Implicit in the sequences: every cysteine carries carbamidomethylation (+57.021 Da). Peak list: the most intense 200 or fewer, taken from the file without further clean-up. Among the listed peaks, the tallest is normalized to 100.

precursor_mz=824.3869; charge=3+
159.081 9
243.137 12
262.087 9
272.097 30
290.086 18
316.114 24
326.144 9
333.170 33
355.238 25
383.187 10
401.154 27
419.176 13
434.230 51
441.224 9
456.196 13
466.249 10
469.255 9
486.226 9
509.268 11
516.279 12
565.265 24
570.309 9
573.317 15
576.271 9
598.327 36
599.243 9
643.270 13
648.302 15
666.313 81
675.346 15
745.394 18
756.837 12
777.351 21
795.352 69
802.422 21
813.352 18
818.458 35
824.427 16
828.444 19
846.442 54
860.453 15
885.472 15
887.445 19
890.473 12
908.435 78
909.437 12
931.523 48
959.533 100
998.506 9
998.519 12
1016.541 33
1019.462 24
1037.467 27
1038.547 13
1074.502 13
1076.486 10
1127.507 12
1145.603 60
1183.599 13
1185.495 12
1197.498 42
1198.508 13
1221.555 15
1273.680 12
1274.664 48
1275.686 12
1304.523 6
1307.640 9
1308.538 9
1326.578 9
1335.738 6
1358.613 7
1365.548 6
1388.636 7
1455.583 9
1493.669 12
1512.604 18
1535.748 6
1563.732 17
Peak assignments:
* 333.170 = y3+
* 434.230 = y4+
* 565.265 = y5+
* 666.313 = y6+
* 795.352 = y7+
* 908.435 = y8+
* 1037.467 = y9+
* 1197.498 = y10+
* 1326.578 = y11+
* 1455.583 = y12+
* 1512.604 = y13+
* 813.352 = y14++
* 355.238 = b3+
* 598.327 = b5+
* 745.394 = b6+
* 846.442 = b7+
* 959.533 = b8+
* 1016.541 = b9+
* 1145.603 = b10+
* 1563.732 = b13+
* 1019.462 = b17++
* 648.302 = y6-H2O+
* 777.351 = y7-H2O+
* 1308.538 = y11-H2O+
* 828.444 = b7-H2O+
* 998.519 = b9-H2O+
* 316.114 = internal-GEE
* 909.437 = y8+ isotope
* 1198.508 = y10+ isotope
Peptide: VVRNEFTLGEECELETMTGEK - 99%
Elemental formula: C103H167N27O39S2 | Error: +1.3 ppm | Cleavages seen: 15 of 20 | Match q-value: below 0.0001 | Protein match: Fatty acid-binding protein, liver (Fabp1, P12710) | Residues: 58-78 | Organism: Mus musculus | Precursor neutral mass: 2470.139 Da | Order taken from the database: V1-R3, N4-E5, G19-K21

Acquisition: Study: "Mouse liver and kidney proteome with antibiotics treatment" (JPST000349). The sample under study is from Mus musculus. Recorded for this sample: material: liver. Digested with trypsin. Analysis was carried out on TripleTOF 5600.